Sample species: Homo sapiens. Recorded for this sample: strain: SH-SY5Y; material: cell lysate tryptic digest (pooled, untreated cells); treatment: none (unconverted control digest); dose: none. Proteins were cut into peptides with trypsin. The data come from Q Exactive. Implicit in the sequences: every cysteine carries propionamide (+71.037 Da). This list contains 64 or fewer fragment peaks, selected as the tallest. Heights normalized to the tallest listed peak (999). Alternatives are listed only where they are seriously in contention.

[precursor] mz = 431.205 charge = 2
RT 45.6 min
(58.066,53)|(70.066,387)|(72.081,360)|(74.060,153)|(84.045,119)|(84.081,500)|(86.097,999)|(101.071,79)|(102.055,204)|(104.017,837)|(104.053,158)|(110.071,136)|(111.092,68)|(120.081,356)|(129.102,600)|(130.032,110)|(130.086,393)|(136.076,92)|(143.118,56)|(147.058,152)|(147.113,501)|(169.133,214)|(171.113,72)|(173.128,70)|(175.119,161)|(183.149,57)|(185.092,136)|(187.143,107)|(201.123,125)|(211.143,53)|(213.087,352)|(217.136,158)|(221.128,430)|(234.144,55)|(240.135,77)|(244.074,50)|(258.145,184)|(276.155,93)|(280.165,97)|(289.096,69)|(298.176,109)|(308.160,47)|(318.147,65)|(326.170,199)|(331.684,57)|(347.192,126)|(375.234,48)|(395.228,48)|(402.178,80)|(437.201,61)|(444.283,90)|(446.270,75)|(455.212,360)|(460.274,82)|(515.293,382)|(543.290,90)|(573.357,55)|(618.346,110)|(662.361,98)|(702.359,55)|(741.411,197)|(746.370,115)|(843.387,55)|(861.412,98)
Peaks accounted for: imm(P) 70.066; imm(V) 72.081; imm(E-H2O) 84.045; imm(K-NH3) 84.081; a1 102.055; imm(M) 104.053; y1-H2O 129.102; y1-NH3 130.086; y1 147.113; a2 201.123; y2-H2O 258.145; y2 276.155; a3 298.176; b3-H2O 308.160; b3 326.170; b4-H2O 437.201; b4 455.212
Top candidate: EVPEMEK (95%)
Formula: C36H60N8O14S
Calculated monoisotopic mass: 860.3950 Da
Matched intensity: 38%
Cleavages seen: 4 of 6
Measured neutral mass: 860.395 Da
Residues whose order the peaks leave open: E1-P3